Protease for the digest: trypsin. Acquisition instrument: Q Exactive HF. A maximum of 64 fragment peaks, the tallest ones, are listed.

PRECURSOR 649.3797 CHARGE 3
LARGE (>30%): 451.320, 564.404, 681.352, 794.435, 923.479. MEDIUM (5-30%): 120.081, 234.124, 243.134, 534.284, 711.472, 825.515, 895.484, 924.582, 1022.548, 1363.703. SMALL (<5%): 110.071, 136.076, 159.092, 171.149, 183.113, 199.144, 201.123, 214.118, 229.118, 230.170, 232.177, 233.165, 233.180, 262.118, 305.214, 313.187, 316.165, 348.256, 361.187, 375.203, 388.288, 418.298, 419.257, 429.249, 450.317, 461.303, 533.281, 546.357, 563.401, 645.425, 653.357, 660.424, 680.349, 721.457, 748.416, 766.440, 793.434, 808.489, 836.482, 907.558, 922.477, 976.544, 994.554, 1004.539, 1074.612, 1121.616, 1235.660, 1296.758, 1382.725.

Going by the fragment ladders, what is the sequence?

With m/z 649.3797 and charge 3+, the precursor has a neutral mass of 1945.117 Da.

y fragments, read from the C-terminus, starting with one water and one proton (19.018):
y1 451.320: +432.302 = K(+304.21)
y2 564.404: +113.084 = L/I
y3 711.472: +147.068 = F
y4 825.515: +114.043 = N
y5 924.582: +99.067 = V
MH+ - last y ion: 1021.54 = a gap, left open

The b-ion series, read from the N-terminus, with a start of 1.007 (one proton):
b1 419.257: +418.250 = N with the terminal +304.21
b2 534.284: +115.027 = D
b3 681.352: +147.068 = F
b4 794.435: +113.083 = L/I
b5 923.479: +129.044 = E
b6 1022.548: +99.069 = V
b7 1121.616: +99.068 = V
b8 1235.660: +114.044 = N
b9 1382.725: +147.065 = F
Mass difference, last b ion to MH+ minus H2O: 545.39 = a gap consistent with K(+304.21) + L/I

The peptide matched here is (tmtpro)-NDFLEVVNFLK(tmtpro); its mass is calculated as 1945.117 Da. The ladders do not distinguish L from I.

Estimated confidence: almost certain
Identified fragments:
451.320 → y1 +K(tmtpro)
564.404 → y2 +L
711.472 → y3 +F
825.515 → y4 +N
924.582 → y5 +V
419.257 → b1 +(tmtpro)-N
534.284 → b2 +D
681.352 → b3 +F
794.435 → b4 +L
923.479 → b5 +E
1022.548 → b6 +V
1121.616 → b7 +V
1235.660 → b8 +N
1382.725 → b9 +F
808.489 → y4-NH3
907.558 → y5-NH3
1004.539 → b6-H2O
653.357 → a3
766.440 → a4
895.484 → a5
994.554 → a6
171.149 → int VV-CO
199.144 → int VV
201.123 → int EV-CO
214.118 → int VN
229.118 → int EV
234.124 → int NF-CO
243.134 → int LE
262.118 → int NF
313.187 → int VVN
361.187 → int VNF
375.203 → int NFL
120.081 → imm(F)
305.214 → intact tag